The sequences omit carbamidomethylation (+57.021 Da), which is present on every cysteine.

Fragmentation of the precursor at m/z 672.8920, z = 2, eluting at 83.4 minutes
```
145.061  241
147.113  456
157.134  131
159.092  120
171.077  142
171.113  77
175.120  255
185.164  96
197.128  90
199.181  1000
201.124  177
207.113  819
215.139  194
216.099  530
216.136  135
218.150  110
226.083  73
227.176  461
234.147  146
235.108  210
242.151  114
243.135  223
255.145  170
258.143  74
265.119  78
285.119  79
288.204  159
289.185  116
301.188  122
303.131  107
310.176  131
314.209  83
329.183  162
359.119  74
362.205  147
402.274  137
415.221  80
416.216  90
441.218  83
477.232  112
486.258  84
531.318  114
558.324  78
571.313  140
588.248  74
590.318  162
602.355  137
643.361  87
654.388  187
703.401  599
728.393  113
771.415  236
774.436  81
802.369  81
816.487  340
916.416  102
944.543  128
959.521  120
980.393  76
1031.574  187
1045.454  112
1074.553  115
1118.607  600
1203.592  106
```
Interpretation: LLSSQITAELAAK
Probability correct: 99%
PTMs: none; Share of listed intensity explained: 44%; Backbone bonds with an ion: 11 of 12; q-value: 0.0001; Protein: Protein AAR2 homolog (101737610, A0A8R2AN53); Position in protein: 129-141; Organism: Bombyx mori
Peaks accounted for:
y_1 +K: 147.113
y_2 +A: 218.150
y_3 +A: 289.185
y_4 +L: 402.274
y_5 +E: 531.318
y_6 +A: 602.355
y_7 +T: 703.401
y_8 +I: 816.487
y_9 +Q: 944.543
y_10 +S: 1031.574
y_11 +S: 1118.607
b_2 +LL: 227.176
b_3 +S: 314.209
y_2-NH3: 201.124
a_2: 199.181
internal SSQ-H2O: 285.119
internal SSQ: 303.131
internal SQI: 329.183
internal ITAE: 415.221
internal LSSQ: 416.216

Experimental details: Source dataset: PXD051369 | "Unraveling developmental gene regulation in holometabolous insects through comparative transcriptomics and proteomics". Sample species: Bombyx mori. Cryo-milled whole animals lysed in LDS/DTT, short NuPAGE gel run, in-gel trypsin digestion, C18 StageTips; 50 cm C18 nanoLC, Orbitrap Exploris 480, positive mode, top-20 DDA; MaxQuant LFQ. Conditions of this sample: material: whole animal; time: pupa, day 3 post-pupation; stage: pupa. Peptides were generated by digestion with trypsin. Instrument: Orbitrap Exploris 480; fragmentation: HCD.